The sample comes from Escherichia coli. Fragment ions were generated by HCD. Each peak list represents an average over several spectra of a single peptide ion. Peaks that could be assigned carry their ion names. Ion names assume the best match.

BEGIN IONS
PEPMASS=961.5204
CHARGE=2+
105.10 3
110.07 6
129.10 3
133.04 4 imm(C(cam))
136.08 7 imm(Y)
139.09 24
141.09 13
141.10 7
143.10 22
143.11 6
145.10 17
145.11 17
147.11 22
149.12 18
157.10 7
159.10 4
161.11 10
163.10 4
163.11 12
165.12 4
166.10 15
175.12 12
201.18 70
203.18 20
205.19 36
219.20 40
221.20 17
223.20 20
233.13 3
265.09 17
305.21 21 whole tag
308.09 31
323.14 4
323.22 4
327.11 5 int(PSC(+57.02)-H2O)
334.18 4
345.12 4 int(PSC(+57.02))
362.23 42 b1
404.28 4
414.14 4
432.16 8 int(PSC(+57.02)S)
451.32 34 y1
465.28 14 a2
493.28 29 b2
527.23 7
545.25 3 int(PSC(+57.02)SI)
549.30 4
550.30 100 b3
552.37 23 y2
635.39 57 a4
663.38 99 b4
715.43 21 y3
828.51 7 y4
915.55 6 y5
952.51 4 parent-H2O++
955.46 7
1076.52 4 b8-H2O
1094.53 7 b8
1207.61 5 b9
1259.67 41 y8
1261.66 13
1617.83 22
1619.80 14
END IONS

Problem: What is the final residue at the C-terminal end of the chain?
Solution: The residue is lysine (K).

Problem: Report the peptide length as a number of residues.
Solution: 12 amino acid residues.

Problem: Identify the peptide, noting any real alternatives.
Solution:
1) (+304.21)-GMGIPSC(+57.02)SIYTK(+304.21) [confident]

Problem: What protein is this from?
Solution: Purine nucleoside phosphorylase DeoD-type (deoD, P0ABP8), residues 64 to 75.

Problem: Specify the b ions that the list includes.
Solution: b1, b2, b3, b4, b8 and b9.

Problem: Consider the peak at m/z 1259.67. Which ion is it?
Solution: The m/z 1259.67 peak is y8, meaning the last 8 residues (PSCSIYTK), charge 1+.

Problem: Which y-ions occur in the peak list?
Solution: y1, y2, y3, y4, y5 and y8.